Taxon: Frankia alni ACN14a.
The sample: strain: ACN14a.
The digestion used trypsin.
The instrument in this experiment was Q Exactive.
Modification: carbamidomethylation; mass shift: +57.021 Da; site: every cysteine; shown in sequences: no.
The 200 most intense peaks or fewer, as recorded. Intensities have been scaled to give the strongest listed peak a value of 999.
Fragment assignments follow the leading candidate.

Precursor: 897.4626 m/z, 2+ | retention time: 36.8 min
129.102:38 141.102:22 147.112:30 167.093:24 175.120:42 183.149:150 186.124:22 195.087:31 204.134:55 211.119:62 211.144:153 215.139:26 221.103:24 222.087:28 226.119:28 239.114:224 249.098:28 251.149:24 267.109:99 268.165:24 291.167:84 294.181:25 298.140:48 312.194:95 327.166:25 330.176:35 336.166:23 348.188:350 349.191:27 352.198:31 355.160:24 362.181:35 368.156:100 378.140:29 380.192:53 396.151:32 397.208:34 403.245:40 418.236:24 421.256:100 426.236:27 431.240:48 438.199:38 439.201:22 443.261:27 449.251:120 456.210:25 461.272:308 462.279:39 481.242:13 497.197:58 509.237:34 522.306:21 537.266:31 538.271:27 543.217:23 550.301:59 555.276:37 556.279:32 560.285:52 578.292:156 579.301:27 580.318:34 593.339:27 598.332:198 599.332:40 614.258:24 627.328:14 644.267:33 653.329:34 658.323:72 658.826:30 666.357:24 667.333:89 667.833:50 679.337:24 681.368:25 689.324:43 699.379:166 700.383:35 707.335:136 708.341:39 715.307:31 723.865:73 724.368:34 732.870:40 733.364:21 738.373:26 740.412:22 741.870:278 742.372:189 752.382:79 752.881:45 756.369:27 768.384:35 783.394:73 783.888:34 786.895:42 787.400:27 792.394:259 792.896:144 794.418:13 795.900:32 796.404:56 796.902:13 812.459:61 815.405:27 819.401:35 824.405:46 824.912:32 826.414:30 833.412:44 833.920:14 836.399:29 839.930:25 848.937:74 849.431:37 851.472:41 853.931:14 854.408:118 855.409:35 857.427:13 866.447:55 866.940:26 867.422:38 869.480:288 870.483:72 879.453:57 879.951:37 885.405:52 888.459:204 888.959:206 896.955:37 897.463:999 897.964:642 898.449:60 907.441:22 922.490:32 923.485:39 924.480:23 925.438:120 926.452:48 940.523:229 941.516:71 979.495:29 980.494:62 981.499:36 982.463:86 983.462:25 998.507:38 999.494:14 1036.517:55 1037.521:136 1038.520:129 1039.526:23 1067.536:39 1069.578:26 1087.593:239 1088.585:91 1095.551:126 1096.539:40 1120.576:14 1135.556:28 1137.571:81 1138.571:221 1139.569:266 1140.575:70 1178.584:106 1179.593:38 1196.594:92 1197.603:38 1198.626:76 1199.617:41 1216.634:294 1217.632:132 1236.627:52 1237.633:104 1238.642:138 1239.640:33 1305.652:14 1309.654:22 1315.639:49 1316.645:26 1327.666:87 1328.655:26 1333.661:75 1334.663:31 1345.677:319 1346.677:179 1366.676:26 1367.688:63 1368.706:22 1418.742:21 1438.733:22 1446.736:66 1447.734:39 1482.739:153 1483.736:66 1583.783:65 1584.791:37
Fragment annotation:
147.112	y1+ +K
204.134	y2+ +G
291.167	y3+ +S
348.188	y4+ +G
461.272	y5+ +L
598.332	y6+ +H
699.379	y7+ +T
812.459	y8+ +L
869.480	y9+ +G
940.523	y10+ +A
1087.593	y11+ +F
1216.634	y12+ +E
1345.677	y13+ +E
1482.739	y14+ +H
741.870	y14++
1583.783	y15+ +T
792.394	y15++
848.937	y16++ +L
211.144	b2+ +PL
312.194	b3+ +T
449.251	b4+ +H
578.292	b5+ +E
707.335	b6+ +E
854.408	b7+ +F
925.438	b8+ +A
982.463	b9+ +G
1095.551	b10+ +L
1196.594	b11+ +T
1333.661	b12+ +H
667.333	b12++
1446.736	b13+ +L
723.865	b13++
752.382	b14++ +G
795.900	b15++ +S
824.405	b16++ +G
129.102	y1-H2O+
186.124	y2-H2O+
330.176	y4-H2O+
443.261	y5-H2O+
580.318	y6-H2O+
681.368	y7-H2O+
851.472	y9-H2O+
426.236	y9-H2O++
923.485	y10-NH3+
1069.578	y11-H2O+
1198.626	y12-H2O+
1327.666	y13-H2O+
732.870	y14-H2O++
783.394	y15-H2O++
839.930	y16-H2O++
294.181	b3-H2O+
431.240	b4-H2O+
560.285	b5-H2O+
689.324	b6-H2O+
836.399	b7-H2O+
907.441	b8-H2O+
1178.584	b11-H2O+
1315.639	b12-H2O+
658.323	b12-H2O++
786.895	b15-H2O++
815.405	b16-H2O++
183.149	a2+
421.256	a4+
550.301	a5+
679.337	a6+
826.414	a7+
1305.652	a12+
1418.742	a13+
888.459	precursor-H2O++
897.463	precursor++
211.119	internal-TH-CO
215.139	internal-LT
221.103	internal-TH-H2O
239.114	internal-TH
249.098	internal-HE-H2O
251.149	internal-HL
267.109	internal-HE
352.198	internal-LTH
368.156	internal-THE
378.140	internal-HEE-H2O
396.151	internal-HEE
481.242	internal-LTHE
497.197	internal-THEE
543.217	internal-HEEF
349.191	y4+ isotope
462.279	y5+ isotope
579.301	b5+ isotope
599.332	y6+ isotope
658.826	b12-H2O++ isotope
667.833	b12++ isotope
700.383	y7+ isotope
708.341	b6+ isotope
724.368	b13++ isotope
742.372	y14++ isotope
752.881	b14++ isotope
787.400	b15-H2O++ isotope
792.896	y15++ isotope
796.404	b15++ isotope
796.902	b15++ 2nd isotope
824.912	b16++ isotope
849.431	y16++ isotope
855.409	b7+ isotope
870.483	y9+ isotope
888.959	precursor-H2O++ isotope
897.964	precursor++ isotope
983.462	b9+ isotope
1179.593	b11-H2O+ isotope
1197.603	b11+ isotope
1217.632	y12+ isotope
1316.645	b12-H2O+ isotope
1334.663	b12+ isotope
1346.677	y13+ isotope
1447.734	b13+ isotope
1483.736	y14+ isotope
1584.791	y15+ isotope
Hits:
#1 PLTHEEFAGLTHLGSGK: 0.99
Molecular formula: C80H124N22O25
Explained intensity: 75%
Species: Frankia alni
Apparently also in the isolation window: VTGPAEVTGGGAQFTTAAR (2+, m/z 895.96): y1+ 175.120, b6+ 555.276, y6+ 666.357, y7+ 794.418, b11+ 926.452, y10+ 979.495, y11+ 1036.517, y12+ 1137.571, y13+ 1236.627